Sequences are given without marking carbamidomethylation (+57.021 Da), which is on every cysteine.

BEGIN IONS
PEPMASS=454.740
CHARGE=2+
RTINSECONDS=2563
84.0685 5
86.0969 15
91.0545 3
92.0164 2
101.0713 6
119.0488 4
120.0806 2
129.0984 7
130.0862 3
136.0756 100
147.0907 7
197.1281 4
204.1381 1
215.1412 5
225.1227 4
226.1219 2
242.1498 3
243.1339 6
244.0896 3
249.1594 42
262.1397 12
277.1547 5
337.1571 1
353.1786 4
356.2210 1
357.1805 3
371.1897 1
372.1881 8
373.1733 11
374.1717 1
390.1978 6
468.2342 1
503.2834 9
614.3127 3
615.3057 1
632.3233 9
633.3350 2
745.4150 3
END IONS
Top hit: YLELQDK (50%); or YLEIQDK (50%)
Precursor neutral mass: 907.465 Da
Marked peaks under the best match:
  86.0969 imm(L/I)
  101.0713 imm(Q)
  130.0862 y1-NH3
  136.0756 imm(Y)
  215.1412 internal-LE-CO
  225.1227 internal-LE-H2O
  242.1498 internal-LQ
  243.1339 internal-LE
  249.1594 a2
  262.1397 y2
  277.1547 b2
  356.2210 internal-LEL
  371.1897 internal-ELQ
  372.1881 y3-H2O
  373.1733 y3-NH3
  390.1978 y3
  503.2834 y4
  614.3127 y5-H2O
  615.3057 y5-NH3
  632.3233 y5
  745.4150 y6

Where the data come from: Species sampled: Streptococcus pneumoniae TIGR4. The study checks for ribosomal protein bL27 and its N-terminal processing in purified 70S ribosomes of Streptococcus pneumoniae. Ribosomes from wild-type TIGR4 are compared with those from a TIGR4 mutant lacking the Prp protease, one run each. Sample conditions: strain: TIGR4; material: purified 70S ribosome; extract: in-gel trypsin digest, three gel slices. Digestion was done with trypsin. Measurements were performed with Q Exactive HF as the instrument.